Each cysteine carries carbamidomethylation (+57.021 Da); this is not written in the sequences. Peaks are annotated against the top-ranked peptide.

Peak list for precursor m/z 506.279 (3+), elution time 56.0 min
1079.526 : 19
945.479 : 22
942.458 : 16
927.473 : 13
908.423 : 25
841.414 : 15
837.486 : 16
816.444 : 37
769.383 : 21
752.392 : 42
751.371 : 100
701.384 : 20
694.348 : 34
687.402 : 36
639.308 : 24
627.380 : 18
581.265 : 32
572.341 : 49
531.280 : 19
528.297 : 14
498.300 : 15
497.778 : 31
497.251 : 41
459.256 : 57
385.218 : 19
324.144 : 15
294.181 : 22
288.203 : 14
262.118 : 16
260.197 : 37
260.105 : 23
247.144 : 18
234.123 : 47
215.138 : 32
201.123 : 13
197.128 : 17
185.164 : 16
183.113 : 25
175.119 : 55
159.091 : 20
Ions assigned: {"y2": 260.197, "y6": 687.402, "y7": 816.444, "y8": 945.479, "b5": 459.256, "b6": 572.341, "b7": 701.384, "y8-H2O": 927.473}
Top candidate: KSTAALEEDAQILK
Probability: 90%
Also possible: none close
PTMs: none; Molecular formula: C65H113N17O24; Monoisotopic mass: 1515.8144 Da; Observed mass: 1515.815 Da
Further peaks fit a co-eluting peptide: RLDLPIER, 2+, precursor 506.30. Ions: y1 175.119, b3 385.218, b4 498.300, y5 627.380, b7 837.486

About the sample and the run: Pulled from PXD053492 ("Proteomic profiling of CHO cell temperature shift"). Sample organism: Cricetulus griseus. Recorded for this sample: strain: CHO-K1 (monoclonal antibody producing); material: cells; medium: SFM-II; treatment: 37 °C (no shift). Enzyme used for proteolysis: trypsin. Spectra were acquired by HCD fragmentation; the instrument was Orbitrap Eclipse.